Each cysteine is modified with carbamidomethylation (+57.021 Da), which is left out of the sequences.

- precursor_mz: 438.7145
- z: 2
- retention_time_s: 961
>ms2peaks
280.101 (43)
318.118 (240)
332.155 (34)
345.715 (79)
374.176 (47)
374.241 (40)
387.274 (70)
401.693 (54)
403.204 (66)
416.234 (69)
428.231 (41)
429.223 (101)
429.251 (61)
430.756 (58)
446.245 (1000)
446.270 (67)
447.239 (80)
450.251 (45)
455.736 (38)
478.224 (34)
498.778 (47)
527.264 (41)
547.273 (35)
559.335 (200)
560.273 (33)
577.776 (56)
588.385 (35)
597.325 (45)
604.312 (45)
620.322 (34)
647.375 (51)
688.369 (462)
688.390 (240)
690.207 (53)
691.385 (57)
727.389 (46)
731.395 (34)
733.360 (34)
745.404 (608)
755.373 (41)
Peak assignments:
m/z 318.118: b3
m/z 332.155: y3-NH3
m/z 428.231: y4-H2O
m/z 446.245: y4
m/z 688.369: y6
Peptide matches:
* MGEIPSSR	favoured, 70%
* something unlisted	outside chance, 30%
Measured neutral mass: 875.414 Da

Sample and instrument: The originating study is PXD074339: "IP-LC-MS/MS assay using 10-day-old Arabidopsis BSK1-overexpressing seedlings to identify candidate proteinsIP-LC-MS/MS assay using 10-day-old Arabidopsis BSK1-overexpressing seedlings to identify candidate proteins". Sample from Arabidopsis thaliana. Conditions of this sample: material: seedlings; time: 10 days; extract: anti-GFP immunoprecipitation. Digestion enzyme: trypsin. Setup: timsTOF Pro, CID.